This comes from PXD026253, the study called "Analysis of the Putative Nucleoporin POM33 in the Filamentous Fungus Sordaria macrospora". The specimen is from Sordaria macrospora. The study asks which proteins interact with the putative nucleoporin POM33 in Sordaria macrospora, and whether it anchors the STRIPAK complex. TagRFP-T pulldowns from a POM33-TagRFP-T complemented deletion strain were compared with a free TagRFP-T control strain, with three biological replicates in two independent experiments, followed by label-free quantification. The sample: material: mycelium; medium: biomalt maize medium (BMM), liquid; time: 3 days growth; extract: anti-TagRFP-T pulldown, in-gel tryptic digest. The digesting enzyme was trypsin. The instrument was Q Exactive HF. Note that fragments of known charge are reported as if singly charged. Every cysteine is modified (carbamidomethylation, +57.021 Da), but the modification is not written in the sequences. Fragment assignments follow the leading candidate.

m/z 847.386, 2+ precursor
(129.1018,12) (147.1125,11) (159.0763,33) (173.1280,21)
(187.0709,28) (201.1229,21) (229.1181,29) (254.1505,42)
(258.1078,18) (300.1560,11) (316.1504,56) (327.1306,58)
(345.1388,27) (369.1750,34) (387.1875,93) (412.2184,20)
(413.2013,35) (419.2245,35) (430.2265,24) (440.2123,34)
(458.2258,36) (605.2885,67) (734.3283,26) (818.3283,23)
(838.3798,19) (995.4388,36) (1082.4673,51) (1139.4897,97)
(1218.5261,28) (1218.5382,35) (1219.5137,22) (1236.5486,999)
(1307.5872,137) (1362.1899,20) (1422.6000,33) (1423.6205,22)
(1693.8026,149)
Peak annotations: 129.1018 y1-H2O; 147.1125 y1; 159.0763 b2; 187.0709 internal DA; 201.1229 y2-NH3; 229.1181 internal LD; 254.1505 b3-H2O; 300.1560 internal LDA; 316.1504 internal SLD; 369.1750 b4-H2O; 387.1875 b4; 419.2245 y5; 430.2265 a5; 440.2123 b5-H2O; 458.2258 b5; 605.2885 y7; 734.3283 y8; 838.3798 precursor-H2O(2+); 995.4388 y10; 1082.4673 y11; 1139.4897 y12; 1218.5382 y13-H2O; 1219.5137 y13-NH3; 1236.5486 y13; 1307.5872 y14; 1422.6000 y15
Matches:
1. ASLDAPGSFNEGEGSGAK (prob. 99%)
Intensity explained: 83%
Cleavages seen: 11 of 17
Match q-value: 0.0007
Protein: Band 7 domain-containing protein (SMACR_08263, A0A8S8ZQP6)
Measured neutral mass: 1692.757 Da
Cleavage: one end was not made by the enzyme
Order not shown by the fragments: A1-S2, F9-N10, G12-E13, G14-A17